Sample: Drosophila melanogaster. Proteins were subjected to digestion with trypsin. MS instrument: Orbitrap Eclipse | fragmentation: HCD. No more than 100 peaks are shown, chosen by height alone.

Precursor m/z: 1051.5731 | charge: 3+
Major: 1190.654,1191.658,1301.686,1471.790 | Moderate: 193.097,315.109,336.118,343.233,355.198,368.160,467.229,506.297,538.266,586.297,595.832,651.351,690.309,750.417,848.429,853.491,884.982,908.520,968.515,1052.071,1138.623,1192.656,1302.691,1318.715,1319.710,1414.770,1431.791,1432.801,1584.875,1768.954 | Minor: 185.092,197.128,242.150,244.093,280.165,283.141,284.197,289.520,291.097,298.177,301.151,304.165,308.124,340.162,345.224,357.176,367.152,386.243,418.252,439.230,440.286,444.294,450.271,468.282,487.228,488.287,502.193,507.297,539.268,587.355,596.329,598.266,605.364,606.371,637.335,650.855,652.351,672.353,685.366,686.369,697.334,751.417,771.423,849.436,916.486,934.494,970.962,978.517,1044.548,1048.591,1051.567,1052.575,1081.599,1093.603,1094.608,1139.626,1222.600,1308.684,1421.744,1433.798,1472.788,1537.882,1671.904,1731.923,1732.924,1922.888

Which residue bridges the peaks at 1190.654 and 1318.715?
The interval measures 128.061 and matches glutamine (Q), residue mass 128.059.

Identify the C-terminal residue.
Lysine (K).

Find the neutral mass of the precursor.
Taking the proton mass 1.00728 off the m/z and then multiplying by 3 gives 3151.697 Da.

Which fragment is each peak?
343.233: y3 +PVK
506.297: y4 +Y
605.364: y5 +V
908.520: y8 +GFV
1093.603: y10 +GQ
1190.654: y11 +P
595.832: y11²⁺
1318.715: y12 +Q
1431.791: y13 +I
1044.548: y20²⁺
368.160: b3 +YGF
467.229: b4 +V
651.351: b6 +IA
750.417: b7 +V
1308.684: b12
488.287: y4-H2O
1301.686: y12-NH3
1414.770: y13-NH3
934.494: b9-H2O
193.097: a2
340.162: a3
439.230: a4
1051.567: precursor³⁺
197.128: int PV
242.150: int QI
244.093: int DQ
283.141: int QPG
284.197: int VIA
301.151: int GSGV
304.165: int GFV
357.176: int IDQ
487.228: int PGQGF
586.297: int PGQGFV
507.297: y4 M+1
596.329: y11²⁺ M+1
606.371: y5 M+1
652.351: b6 M+1
751.417: b7 M+1
1094.608: y10 M+1
1191.658: y11 M+1
1192.656: y11 M+2
1302.691: y12-NH3 M+1
1319.710: y12 M+1
1432.801: y13 M+1
1433.798: y13 M+2

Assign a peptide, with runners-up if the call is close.
YGFVIAVTTIDQIGSGVIQPGQGFVVYPVK (99%)